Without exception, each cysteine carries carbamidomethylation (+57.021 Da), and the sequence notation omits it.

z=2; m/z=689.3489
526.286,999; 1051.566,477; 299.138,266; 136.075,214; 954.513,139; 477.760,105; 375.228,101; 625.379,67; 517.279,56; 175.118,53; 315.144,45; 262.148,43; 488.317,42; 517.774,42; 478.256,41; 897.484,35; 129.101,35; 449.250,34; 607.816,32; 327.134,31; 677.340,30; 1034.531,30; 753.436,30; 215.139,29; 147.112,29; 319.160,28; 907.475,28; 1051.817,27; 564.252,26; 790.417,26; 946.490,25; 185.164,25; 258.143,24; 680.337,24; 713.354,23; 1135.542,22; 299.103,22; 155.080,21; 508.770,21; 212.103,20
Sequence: YYPGGSQHLISR (confidence 99%)
Mods: none
Monoisotopic mass: 1376.6837 Da
Precursor mass error: -0.3 ppm
Bond coverage: 9 of 11
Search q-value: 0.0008
From protein: Kinase D-interacting substrate of 220 kDa (KIDINS220, Q9ULH0)
Residues: 1150-1161
Residues whose order the peaks leave open: G5-S6
Ions assigned: imm. Y at 136.075; int(PG) at 155.080; y1 at 175.118; int(PGG) at 212.103; y2 at 262.148; a2 at 299.138; b2 at 327.134; y8^2 at 449.250; y9^2 at 477.760; y4 at 488.317; y10-H2O^2 at 517.279; y10-NH3^2 at 517.774; y10^2 at 526.286; int(PGGSQH) at 564.252; y11^2 at 607.816; y5 at 625.379; prec-H2O^2 at 680.337; y6 at 753.436; y8 at 897.484; y9 at 954.513; y10-NH3 at 1034.531; y10 at 1051.566

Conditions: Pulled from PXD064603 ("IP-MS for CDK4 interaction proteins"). Sample origin: Homo sapiens. Flag immunoprecipitation-mass spectrometry was used to find proteins that interact with CDK4, seeking deubiquitinases that control CDK4 stability. HEK-293T cells were transfected with Flag-tagged CDK4 or an empty Flag vector and the anti-Flag pull-downs were compared. Enzymatic digestion was performed using trypsin. The mass spectrometer used was Orbitrap Fusion Lumos, with HCD as the fragmentation method.